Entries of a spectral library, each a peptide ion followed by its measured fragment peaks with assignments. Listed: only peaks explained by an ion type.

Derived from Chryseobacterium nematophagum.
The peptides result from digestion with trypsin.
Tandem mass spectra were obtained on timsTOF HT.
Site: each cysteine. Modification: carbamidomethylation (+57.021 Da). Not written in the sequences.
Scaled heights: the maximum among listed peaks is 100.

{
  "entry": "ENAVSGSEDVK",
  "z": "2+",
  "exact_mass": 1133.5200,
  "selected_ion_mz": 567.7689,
  "mz": [721.337, 820.405, 634.304, 891.444, 297.117, 703.325, 577.286, 315.131, 226.085, 396.189, 389.130, 873.433, 244.094],
  "intensity": [100, 39, 32, 21, 10, 8, 7, 4, 3, 3, 2, 2, 2],
  "label": ["y7", "y8", "y6", "y9", "b3-H2O", "y7-H2O", "y5", "b3", "b2-H2O", "b4-H2O", "GSED internal", "y9-H2O", "b2"]
}
Assignment confidence: 99%

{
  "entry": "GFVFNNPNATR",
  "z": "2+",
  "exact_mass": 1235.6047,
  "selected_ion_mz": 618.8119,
  "mz": [933.458, 786.388, 558.298, 672.340, 1032.525, 769.363, 461.247, 759.339, 916.432, 304.164, 661.314, 548.252],
  "intensity": [100, 62, 61, 39, 16, 11, 7, 5, 5, 4, 4, 4],
  "label": ["y8", "y7", "y5", "y6", "y9", "y7-NH3", "y4", "b7-NH3", "y8-NH3", "b3", "b6-H2O", "b5-NH3"]
}
Assignment confidence: 99%

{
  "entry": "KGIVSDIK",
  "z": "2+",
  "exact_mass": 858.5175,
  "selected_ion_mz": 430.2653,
  "mz": [600.335, 731.430, 859.527, 561.323, 713.425, 462.255, 485.303, 260.198, 685.424, 674.410, 582.325, 415.217, 583.298, 421.754, 375.218, 282.183],
  "intensity": [100, 97, 31, 29, 18, 13, 13, 12, 10, 10, 9, 7, 6, 5, 5, 4],
  "label": ["b6", "y7", "p", "y5", "b7", "y4", "b5", "y2", "a7", "y6", "b6-H2O", "IVSD internal", "b6-NH3", "p-NH3++", "y3", "b3-NH3"]
}
Assignment confidence: 99%

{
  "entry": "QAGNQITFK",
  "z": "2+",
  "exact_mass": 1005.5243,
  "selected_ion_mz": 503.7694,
  "mz": [807.438, 508.318, 482.198, 294.180, 395.230, 878.464, 618.358, 594.301, 353.158, 733.385, 481.211],
  "intensity": [100, 70, 64, 56, 55, 53, 37, 32, 31, 31, 28],
  "label": ["y7", "y4", "b5-NH3", "y2", "y3", "y8", "y5-H2O", "b6-H2O", "b4-H2O", "y6-NH3", "b5-H2O"]
}
Assignment confidence: 99%